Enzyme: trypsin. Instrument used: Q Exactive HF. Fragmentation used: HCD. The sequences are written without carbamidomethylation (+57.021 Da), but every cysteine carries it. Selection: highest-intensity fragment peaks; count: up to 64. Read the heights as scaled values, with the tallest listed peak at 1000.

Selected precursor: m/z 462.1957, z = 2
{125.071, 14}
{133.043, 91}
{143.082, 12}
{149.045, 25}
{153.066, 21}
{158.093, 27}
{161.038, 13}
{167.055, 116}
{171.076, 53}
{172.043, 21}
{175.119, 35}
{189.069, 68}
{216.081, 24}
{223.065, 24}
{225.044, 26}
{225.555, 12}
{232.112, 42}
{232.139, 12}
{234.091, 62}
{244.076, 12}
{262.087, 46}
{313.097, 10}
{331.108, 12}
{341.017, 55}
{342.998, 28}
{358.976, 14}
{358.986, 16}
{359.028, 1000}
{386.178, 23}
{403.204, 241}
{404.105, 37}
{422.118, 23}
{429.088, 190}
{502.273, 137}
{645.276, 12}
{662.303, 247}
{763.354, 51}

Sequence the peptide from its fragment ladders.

Precursor: m/z 462.1957; charge: 2+; neutral mass: 922.377 Da.

y ions in order from the C-terminus, measured from water plus a proton (19.018):
y1 175.119: +156.101 = R
y2 232.139: +57.020 = G
y4 403.204: +171.065 = a gap (could be G + N, in either order)
y5 502.273: +99.069 = V
y6 662.303: +160.030 = C(+57.02)
y7 763.354: +101.051 = T
Intact peptide (MH+) less the final y ion: 160.03 = C(+57.02)

b series | from N-terminus | start H+ (1.007):
b2 262.087: +261.080 = a gap (could be C(+57.02) + T, or M(+15.99) + N, in either order)
b3 422.118: +160.031 = C(+57.02)

Combined: CTCV[171.065]GR. These steps give only the mass of each gap.

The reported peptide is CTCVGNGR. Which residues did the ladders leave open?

171.065 Da is GN, whose residues add up to 171.064.
Total: 922.375 Da calculated, 922.377 Da from the precursor.

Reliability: 0.99
Peak annotations: 133.043 a1; 158.093 y1-NH3; 175.119 y1; 232.139 y2; 234.091 a2; 244.076 b2-H2O; 262.087 b2; 386.178 y4-NH3; 403.204 y4; 404.105 b3-H2O; 422.118 b3; 502.273 y5; 645.276 y6-NH3; 662.303 y6; 763.354 y7